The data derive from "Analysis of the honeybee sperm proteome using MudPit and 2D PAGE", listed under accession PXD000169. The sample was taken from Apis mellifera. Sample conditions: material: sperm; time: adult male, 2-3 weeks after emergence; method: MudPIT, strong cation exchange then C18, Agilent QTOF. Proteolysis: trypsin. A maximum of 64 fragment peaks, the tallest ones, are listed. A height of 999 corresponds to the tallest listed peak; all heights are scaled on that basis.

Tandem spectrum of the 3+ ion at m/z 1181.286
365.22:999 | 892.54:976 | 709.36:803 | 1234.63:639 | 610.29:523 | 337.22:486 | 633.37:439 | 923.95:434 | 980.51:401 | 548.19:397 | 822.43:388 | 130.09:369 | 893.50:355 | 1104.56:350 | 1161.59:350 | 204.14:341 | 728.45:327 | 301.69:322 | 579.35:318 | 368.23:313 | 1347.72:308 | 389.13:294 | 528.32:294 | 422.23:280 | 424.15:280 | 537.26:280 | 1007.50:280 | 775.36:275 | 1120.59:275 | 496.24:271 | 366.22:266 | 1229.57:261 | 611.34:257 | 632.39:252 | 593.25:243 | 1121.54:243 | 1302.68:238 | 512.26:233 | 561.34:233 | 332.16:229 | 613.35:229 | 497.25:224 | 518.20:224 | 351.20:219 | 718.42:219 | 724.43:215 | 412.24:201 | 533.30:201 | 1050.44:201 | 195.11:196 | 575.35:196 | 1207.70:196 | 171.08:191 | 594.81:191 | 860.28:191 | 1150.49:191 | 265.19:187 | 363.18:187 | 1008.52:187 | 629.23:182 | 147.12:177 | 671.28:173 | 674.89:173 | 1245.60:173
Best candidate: TIPPAVPAVLFLSGGQTDEDSVINLNAIVNYEGK
P(correct): 0.90
Molecular formula: C159H253N39O52 | Matched intensity: 36% | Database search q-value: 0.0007 | Measured neutral mass: 3540.836 Da
Fragment ions: 130.09 -> y(1)-NH3, 147.12 -> y(1), 204.14 -> y(2), 365.22 -> int PPAV, 366.22 -> int PPAV isotope, 496.24 -> y(4), 528.32 -> int PAVLF, 561.34 -> b(6)-H2O, 579.35 -> b(6), 593.25 -> y(5)-NH3, 610.29 -> y(5), 709.36 -> y(6), 822.43 -> y(7), 893.50 -> y(8), 1007.50 -> y(9), 1120.59 -> y(10), 1234.63 -> y(11), 1347.72 -> y(12)